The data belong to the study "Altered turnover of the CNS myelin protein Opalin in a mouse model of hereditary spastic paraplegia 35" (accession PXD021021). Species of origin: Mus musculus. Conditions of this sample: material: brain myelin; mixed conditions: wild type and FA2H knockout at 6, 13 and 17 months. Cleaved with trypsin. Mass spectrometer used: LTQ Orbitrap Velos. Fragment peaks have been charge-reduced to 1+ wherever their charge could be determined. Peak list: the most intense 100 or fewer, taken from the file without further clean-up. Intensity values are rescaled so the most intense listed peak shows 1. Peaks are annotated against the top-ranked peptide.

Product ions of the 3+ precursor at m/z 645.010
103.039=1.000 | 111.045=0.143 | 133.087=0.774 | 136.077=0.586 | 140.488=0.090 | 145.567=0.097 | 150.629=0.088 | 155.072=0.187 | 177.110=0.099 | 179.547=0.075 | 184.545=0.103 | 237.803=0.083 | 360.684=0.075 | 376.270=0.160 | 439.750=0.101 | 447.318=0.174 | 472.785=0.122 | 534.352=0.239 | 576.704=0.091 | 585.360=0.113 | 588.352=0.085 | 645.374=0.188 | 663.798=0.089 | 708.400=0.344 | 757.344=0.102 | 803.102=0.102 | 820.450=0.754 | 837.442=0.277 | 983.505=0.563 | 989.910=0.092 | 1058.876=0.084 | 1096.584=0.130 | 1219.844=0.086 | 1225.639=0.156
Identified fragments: 136.08 -> Y immonium; 447.32 -> y2; 534.35 -> y3; 708.40 -> y4; 820.45 -> b5; 837.44 -> y5; 983.51 -> b6; 1096.58 -> b7; 1225.64 -> b8
Best hit: [TMT6plex]-IQAYDYLEC[Propionamide]SAK[TMT6plex]
Match confidence: 99%
Mods: a TMT 6/10/11-plex tag on the N-terminus, propionamide on C9 and a TMT 6/10/11-plex tag on K12
Formula: C81[13C]8H139N17[15N]2O26S
Theoretical neutral mass: 1932.0068 Da
Matched intensity: 43%
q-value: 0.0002
Taxon: Mus musculus
Measured neutral mass: 1932.008 Da